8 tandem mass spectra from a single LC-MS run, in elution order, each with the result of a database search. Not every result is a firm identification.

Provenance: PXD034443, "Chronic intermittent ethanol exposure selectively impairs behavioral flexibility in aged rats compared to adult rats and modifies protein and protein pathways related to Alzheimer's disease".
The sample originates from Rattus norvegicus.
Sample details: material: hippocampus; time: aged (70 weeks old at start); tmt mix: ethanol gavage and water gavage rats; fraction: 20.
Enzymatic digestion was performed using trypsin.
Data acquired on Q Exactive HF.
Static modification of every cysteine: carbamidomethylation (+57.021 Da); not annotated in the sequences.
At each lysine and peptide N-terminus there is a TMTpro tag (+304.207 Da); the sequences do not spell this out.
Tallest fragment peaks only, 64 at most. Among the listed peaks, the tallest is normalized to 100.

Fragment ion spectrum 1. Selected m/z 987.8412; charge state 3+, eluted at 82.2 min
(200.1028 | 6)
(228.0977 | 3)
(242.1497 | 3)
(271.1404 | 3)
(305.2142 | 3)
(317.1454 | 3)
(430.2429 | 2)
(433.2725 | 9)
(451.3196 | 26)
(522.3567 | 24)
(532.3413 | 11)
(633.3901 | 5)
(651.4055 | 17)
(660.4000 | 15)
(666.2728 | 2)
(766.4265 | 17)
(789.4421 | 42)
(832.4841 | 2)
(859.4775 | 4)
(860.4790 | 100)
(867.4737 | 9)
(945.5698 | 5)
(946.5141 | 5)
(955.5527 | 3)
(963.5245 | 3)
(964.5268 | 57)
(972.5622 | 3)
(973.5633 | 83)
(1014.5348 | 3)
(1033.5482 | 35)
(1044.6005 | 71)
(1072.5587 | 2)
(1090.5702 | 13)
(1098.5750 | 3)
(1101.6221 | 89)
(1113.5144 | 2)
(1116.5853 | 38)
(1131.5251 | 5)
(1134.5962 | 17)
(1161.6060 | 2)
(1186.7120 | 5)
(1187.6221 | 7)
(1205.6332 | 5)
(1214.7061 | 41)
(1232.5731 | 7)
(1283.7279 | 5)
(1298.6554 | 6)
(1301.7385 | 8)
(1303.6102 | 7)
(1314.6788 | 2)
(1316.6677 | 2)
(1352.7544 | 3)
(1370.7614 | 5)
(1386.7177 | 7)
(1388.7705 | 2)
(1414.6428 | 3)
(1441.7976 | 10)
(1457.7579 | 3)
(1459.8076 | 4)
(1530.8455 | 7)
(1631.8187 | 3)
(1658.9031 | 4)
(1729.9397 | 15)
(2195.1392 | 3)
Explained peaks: 451.3196 -> y1 +K, 522.3567 -> y2 +A, 651.4055 -> y3 +E, 766.4265 -> y4 +D, 867.4737 -> y5 +T, 964.5268 -> y6 +P, 1131.5251 -> y7 +S(ph), 1232.5731 -> y8 +T, 1303.6102 -> y9 +A, 433.2725 -> b1 +Q, 532.3413 -> b2 +V, 660.4000 -> b3 +Q, 789.4421 -> b4 +E, 860.4790 -> b5 +A, 973.5633 -> b6 +I, 1044.6005 -> b7 +A, 1101.6221 -> b8 +G, 1214.7061 -> b9 +I, 1301.7385 -> b10 +S, 1388.7705 -> b11 +S, 1459.8076 -> b12 +A, 1530.8455 -> b13 +A, 1658.9031 -> b14 +Q, 1729.9397 -> b15 +A, 633.3901 -> y3-H2O, 946.5141 -> y6-H2O, 1033.5482 -> y7-H3PO4, 1113.5144 -> y7-H2O, 1134.5962 -> y8-H3PO4, 1205.6332 -> y9-H3PO4, 1414.6428 -> y10-NH3, 955.5527 -> b6-H2O, 1283.7279 -> b10-H2O, 1370.7614 -> b11-H2O, 1441.7976 -> b12-H2O, 832.4841 -> a5, 945.5698 -> a6, 1186.7120 -> a9, 200.1028 -> internal AQ, 242.1497 -> internal IAG, 271.1404 -> internal AAQ, 317.1454 -> internal SSAA, 305.2142 -> cleaved tag
Putative peptide: QVQEAIAGISSAAQATS(ph)PTDEAK
Probability: 99%
PTMs: phosphorylation on S17
Residues whose order the peaks leave open: none

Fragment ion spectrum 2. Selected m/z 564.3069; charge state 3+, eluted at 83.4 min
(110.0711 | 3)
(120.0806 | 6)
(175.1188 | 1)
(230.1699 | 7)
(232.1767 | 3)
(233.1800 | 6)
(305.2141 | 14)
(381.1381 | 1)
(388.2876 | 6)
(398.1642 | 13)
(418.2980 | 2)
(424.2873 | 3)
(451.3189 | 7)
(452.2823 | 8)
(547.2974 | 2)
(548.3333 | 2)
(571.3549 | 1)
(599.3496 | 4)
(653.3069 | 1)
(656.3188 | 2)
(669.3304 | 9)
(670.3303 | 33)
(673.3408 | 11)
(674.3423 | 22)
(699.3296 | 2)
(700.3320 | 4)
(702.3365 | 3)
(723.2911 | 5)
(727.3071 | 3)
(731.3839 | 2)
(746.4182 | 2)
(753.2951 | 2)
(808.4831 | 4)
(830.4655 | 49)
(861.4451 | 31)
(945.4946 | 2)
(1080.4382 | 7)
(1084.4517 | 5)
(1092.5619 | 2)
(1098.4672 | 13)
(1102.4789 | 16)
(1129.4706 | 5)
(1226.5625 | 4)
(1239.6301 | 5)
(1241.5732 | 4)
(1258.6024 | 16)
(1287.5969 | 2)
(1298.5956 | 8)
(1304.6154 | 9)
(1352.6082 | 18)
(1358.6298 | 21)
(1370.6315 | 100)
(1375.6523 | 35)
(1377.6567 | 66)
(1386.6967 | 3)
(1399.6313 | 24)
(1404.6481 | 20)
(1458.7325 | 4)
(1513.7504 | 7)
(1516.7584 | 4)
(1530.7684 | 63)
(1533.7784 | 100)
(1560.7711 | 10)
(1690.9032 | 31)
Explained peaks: none
Putative peptide: no confident match

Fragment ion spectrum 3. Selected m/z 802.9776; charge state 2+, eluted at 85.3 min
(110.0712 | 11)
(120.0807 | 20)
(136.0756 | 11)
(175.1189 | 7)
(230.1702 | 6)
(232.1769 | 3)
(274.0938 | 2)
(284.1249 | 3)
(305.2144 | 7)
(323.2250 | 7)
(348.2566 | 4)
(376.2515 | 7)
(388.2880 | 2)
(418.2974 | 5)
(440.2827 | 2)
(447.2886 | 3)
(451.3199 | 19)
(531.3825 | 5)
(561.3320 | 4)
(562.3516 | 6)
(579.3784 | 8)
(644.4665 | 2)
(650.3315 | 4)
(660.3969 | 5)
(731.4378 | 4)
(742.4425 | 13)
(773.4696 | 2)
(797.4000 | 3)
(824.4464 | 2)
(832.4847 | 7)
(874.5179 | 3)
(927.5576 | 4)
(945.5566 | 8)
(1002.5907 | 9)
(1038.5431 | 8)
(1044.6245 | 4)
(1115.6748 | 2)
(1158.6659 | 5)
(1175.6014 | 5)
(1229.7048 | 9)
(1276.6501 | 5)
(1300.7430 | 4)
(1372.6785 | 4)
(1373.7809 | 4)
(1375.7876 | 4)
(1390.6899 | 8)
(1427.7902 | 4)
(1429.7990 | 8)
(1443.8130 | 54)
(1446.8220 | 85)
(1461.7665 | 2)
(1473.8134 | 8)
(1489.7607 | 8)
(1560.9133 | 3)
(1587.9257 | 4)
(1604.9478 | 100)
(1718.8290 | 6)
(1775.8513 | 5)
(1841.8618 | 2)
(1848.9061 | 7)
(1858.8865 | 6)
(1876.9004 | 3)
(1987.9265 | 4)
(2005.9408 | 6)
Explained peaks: 175.1189 -> y1 +R, 773.4696 -> y7, 874.5179 -> y8 +T, 1044.6245 -> y10 +VA, 1158.6659 -> y11 +N, 1229.7048 -> y12 +A, 376.2515 -> b1 +A, 447.2886 -> b2 +A, 561.3320 -> b3 +N, 660.3969 -> b4 +V, 731.4378 -> b5 +A, 832.4847 -> b6 +T, 1002.5907 -> b8 +LG, 1115.6748 -> b9 +L, 927.5576 -> b7-H2O, 348.2566 -> a1, 1604.9478 -> precursor, 305.2144 -> cleaved tag
Putative peptide: AANVATLGLLMAR
Probability: 99%
PTMs: only the fixed ones
Residues whose order the peaks leave open: L7-G8, L10-A12

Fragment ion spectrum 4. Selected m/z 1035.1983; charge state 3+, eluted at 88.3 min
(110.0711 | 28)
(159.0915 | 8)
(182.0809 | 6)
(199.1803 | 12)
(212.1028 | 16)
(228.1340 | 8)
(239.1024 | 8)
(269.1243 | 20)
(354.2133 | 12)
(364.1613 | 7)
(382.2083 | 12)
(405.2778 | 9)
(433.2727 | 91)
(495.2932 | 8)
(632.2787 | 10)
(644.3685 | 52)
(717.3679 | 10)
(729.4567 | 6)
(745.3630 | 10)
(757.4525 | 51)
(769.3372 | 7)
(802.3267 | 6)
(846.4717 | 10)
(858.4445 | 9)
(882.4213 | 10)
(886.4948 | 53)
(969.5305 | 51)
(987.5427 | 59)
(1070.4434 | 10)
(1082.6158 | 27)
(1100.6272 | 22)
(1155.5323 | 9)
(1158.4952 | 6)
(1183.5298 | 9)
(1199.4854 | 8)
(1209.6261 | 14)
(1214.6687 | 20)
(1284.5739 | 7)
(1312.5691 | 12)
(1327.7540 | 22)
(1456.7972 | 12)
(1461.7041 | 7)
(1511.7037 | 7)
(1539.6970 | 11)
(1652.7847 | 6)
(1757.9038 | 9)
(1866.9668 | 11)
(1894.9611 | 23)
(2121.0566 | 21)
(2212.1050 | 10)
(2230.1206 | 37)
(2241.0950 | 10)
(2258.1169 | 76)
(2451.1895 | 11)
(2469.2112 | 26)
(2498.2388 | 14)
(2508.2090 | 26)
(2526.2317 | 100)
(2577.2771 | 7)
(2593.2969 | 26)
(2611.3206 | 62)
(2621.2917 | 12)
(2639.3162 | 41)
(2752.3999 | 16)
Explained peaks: 182.0809 -> y1 +Y, 239.1024 -> y2 +G, 846.4717 -> y8, 1209.6261 -> y11 +PEH, 1461.7041 -> y13 +DH, 433.2727 -> b1 +Q, 644.3685 -> b3 +PN, 757.4525 -> b4 +L, 886.4948 -> b5 +E, 987.5427 -> b6 +T, 1100.6272 -> b7 +I, 1214.6687 -> b8 +N, 1327.7540 -> b9 +L, 1456.7972 -> b10 +E, 1757.9038 -> b12 +WD, 1894.9611 -> b13 +H, 2121.0566 -> b15 +PE, 2258.1169 -> b16 +H, 2469.2112 -> b18 +PN, 2526.2317 -> b19 +G, 2639.3162 -> b20 +I, 2752.3999 -> b21 +L, 969.5305 -> b6-H2O, 1082.6158 -> b7-H2O, 2241.0950 -> b16-NH3, 2451.1895 -> b18-H2O, 2508.2090 -> b19-H2O, 2621.2917 -> b20-H2O, 405.2778 -> a1, 729.4567 -> a4, 1866.9668 -> a13, 2230.1206 -> a16, 2498.2388 -> a19, 2611.3206 -> a20, 212.1028 -> internal PN, 228.1340 -> internal NL, 269.1243 -> internal PNG, 364.1613 -> internal HPE, 382.2083 -> internal PNGI, 495.2932 -> internal PNGIL, 632.2787 -> internal PEHPNG, 110.0711 -> imm. H, 159.0915 -> imm. W
Putative peptide: QPNLETINLEWDHPEHPNGILIGY
Probability: 99%
PTMs: only the fixed ones
Residues whose order the peaks leave open: P2-N3, P14-E15, P17-N18

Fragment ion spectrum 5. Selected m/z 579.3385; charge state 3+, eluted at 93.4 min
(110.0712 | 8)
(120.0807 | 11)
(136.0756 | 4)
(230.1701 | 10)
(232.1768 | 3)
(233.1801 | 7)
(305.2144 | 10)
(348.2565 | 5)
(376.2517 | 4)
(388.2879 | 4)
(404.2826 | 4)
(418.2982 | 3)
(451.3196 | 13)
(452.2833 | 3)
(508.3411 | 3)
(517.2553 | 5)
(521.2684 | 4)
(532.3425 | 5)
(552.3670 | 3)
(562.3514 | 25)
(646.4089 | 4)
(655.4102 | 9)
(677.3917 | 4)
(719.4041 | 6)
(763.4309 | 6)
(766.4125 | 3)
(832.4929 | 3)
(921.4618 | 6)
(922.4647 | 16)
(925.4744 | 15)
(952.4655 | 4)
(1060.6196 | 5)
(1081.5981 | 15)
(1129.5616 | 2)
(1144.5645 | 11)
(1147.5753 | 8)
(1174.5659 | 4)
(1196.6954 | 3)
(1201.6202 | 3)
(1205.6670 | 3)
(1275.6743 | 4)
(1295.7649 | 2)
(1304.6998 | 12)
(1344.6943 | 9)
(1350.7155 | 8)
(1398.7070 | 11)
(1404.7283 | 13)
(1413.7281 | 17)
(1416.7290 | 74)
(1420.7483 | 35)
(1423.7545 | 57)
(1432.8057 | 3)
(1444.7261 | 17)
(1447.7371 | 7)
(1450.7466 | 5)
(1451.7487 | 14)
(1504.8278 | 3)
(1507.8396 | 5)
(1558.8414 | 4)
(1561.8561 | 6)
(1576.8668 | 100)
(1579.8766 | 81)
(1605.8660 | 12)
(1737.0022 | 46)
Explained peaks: 451.3196 -> y1 +K, 508.3411 -> y2 +G, 655.4102 -> y3 +F, 376.2517 -> b1 +A, 532.3425 -> b3 +GV, 1081.5981 -> b7, 348.2565 -> a1, 120.0807 -> imm. F, 305.2144 -> cleaved tag
Putative peptide: AGVWLIDFGK with a sodium ion in place of a proton (+21.982 Da); the site is not settled
Probability: 35%

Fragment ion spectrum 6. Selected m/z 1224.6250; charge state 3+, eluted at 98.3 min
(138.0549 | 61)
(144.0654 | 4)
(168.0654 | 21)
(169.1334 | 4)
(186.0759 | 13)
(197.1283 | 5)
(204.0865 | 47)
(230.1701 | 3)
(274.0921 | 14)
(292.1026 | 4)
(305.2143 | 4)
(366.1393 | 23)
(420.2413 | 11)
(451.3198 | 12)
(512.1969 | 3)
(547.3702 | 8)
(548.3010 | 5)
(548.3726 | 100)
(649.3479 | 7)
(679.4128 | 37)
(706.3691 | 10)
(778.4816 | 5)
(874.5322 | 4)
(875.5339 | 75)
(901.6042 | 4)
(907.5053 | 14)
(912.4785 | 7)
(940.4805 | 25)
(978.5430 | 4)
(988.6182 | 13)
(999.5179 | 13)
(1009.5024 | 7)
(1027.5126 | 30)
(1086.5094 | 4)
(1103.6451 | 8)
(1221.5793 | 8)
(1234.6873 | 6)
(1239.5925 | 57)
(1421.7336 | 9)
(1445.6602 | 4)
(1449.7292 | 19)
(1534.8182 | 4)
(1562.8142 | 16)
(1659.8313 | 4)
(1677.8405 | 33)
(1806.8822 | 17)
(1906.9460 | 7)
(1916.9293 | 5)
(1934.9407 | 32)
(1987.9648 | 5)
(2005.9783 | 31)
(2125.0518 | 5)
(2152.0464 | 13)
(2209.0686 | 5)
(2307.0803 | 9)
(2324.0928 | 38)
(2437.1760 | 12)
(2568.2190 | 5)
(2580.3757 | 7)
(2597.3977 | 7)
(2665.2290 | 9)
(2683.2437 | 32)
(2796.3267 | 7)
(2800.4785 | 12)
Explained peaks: 451.3198 -> y1 +K, 548.3726 -> y2 +P, 679.4128 -> y3 +M, 778.4816 -> y4 +V, 875.5339 -> y5 +P, 988.6182 -> y6 +L, 1103.6451 -> y7 +D, 1234.6873 -> y8 +M, 420.2413 -> b1 +N(deam), 548.3010 -> b3 +GA, 649.3479 -> b4 +T, 706.3691 -> b5 +G, 940.4805 -> b7 +PH, 1027.5126 -> b8 +S, 1239.5925 -> b10 +PD, 1449.7292 -> b12 +PL, 1562.8142 -> b13 +L, 1677.8405 -> b14 +D, 1806.8822 -> b15 +E, 1934.9407 -> b16 +Q, 2005.9783 -> b17 +A, 1009.5024 -> b8-H2O, 1221.5793 -> b10-H2O, 1659.8313 -> b14-H2O, 1916.9293 -> b16-H2O, 1987.9648 -> b17-H2O, 2307.0803 -> b20-H2O, 999.5179 -> a8, 1421.7336 -> a12, 1534.8182 -> a13, 1906.9460 -> a16, 169.1334 -> internal PV-CO, 197.1283 -> internal PV, 305.2143 -> cleaved tag
Putative peptide: N(deam)GATGPHSPDPLLDEQAFGDLMDLPVMPK
Probability: 99%
PTMs: deamidation on N1
Residues whose order the peaks leave open: G2-A3, P6-H7, P9-D10, P11-L12, F18-L21

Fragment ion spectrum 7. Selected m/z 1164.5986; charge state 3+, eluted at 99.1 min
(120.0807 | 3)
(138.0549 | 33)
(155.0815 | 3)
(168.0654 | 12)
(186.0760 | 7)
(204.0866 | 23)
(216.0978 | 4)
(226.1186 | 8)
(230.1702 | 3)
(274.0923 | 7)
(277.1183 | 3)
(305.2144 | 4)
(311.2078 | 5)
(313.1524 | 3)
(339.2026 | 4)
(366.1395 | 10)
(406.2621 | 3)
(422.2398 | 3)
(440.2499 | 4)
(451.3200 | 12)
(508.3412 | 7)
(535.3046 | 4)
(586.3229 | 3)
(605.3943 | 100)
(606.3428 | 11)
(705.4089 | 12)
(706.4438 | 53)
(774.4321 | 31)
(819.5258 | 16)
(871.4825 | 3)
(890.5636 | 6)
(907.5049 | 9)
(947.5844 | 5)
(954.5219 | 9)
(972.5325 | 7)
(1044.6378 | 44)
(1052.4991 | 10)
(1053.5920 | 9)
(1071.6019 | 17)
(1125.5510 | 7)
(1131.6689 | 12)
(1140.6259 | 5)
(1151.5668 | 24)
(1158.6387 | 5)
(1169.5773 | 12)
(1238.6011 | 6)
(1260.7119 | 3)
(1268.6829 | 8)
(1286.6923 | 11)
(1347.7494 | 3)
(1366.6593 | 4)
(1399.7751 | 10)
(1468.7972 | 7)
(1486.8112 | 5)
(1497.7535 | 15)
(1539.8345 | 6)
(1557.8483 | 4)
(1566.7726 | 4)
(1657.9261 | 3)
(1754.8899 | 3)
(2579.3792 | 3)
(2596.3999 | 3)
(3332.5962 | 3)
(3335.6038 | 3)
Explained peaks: 451.3200 -> y1 +K, 508.3412 -> y2 +G, 605.3943 -> y3 +P, 706.4438 -> y4 +T, 819.5258 -> y5 +I, 890.5636 -> y6 +A, 947.5844 -> y7 +G, 1044.6378 -> y8 +P, 1131.6689 -> y9 +S, 1260.7119 -> y10 +E, 1347.7494 -> y11 +S, 406.2621 -> b1 +T, 535.3046 -> b2 +E, 606.3428 -> b3 +A, 705.4089 -> b4 +V, 1169.5773 -> b8, 1497.7535 -> b11 +SQL, 1754.8899 -> b14 +SAV, 774.4321 -> b5-H3PO4, 871.4825 -> b6-H3PO4, 972.5325 -> b7-H3PO4, 1052.4991 -> b7-H2O, 1071.6019 -> b8-H3PO4, 1151.5668 -> b8-H2O, 1158.6387 -> b9-H3PO4, 1238.6011 -> b9-H2O, 1286.6923 -> b10-H3PO4, 1366.6593 -> b10-H2O, 1399.7751 -> b11-H3PO4, 1486.8112 -> b12-H3PO4, 1566.7726 -> b12-H2O, 1557.8483 -> b13-H3PO4, 155.0815 -> internal PG, 216.0978 -> internal SQ, 226.1186 -> internal PGA, 277.1183 -> internal FE, 313.1524 -> internal SPGA, 339.2026 -> internal PGAI, 440.2499 -> internal PGAIT, 120.0807 -> imm. F, 305.2144 -> cleaved tag
Putative peptide: TEAVS(ph)PTVSQLSAVFENSESPGAITPGK
Probability: 99%
PTMs: phosphorylation on S5
Residues whose order the peaks leave open: S5-V8, S9-L11, S12-V14, F15-N17

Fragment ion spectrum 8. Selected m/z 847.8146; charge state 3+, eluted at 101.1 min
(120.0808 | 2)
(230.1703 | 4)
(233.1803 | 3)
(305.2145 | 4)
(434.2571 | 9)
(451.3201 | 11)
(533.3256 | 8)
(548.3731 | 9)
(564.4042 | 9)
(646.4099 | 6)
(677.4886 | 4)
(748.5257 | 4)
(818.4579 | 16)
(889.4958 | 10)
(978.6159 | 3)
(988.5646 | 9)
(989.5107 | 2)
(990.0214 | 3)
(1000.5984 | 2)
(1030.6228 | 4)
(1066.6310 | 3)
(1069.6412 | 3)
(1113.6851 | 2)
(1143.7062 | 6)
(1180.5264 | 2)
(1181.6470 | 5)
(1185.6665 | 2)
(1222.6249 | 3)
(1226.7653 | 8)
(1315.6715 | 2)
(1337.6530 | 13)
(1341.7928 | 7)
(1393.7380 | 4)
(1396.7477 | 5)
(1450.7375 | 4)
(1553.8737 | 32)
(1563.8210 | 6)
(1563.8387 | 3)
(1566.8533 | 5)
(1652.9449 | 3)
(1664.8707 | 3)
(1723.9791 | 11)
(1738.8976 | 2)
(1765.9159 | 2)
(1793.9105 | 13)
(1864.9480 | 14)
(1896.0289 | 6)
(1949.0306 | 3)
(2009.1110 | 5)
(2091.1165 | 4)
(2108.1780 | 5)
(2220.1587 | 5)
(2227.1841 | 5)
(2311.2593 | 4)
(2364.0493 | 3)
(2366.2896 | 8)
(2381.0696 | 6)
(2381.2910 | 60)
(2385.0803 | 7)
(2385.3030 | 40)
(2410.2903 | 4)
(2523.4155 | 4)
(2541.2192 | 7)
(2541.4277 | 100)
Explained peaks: 451.3201 -> y1 +K, 564.4042 -> y2 +L, 677.4886 -> y3 +I, 748.5257 -> y4 +A, 978.6159 -> y6 +TE, 1341.7928 -> y9 +D(na)IL, 1553.8737 -> y11 +PD, 1652.9449 -> y12 +V, 1723.9791 -> y13 +A, 1896.0289 -> y15 +GD, 2009.1110 -> y16 +L, 2108.1780 -> y17 +V, 434.2571 -> b1 +E, 533.3256 -> b2 +V, 646.4099 -> b3 +L, 818.4579 -> b5 +GD, 889.4958 -> b6 +A, 988.5646 -> b7 +V, 1337.6530 -> b10 +PDD(na), 1450.7375 -> b11 +I, 1563.8210 -> b12 +L, 1664.8707 -> b13 +T, 1793.9105 -> b14 +E, 1864.9480 -> b15 +A, 2091.1165 -> b17 +IL, 1765.9159 -> a14, 2541.4277 -> precursor, 305.2145 -> cleaved tag
Putative peptide: EVLGDAVPDDILTEAILK plus a sodium ion in place of a proton (+21.982 Da), site not determined
Probability: 90%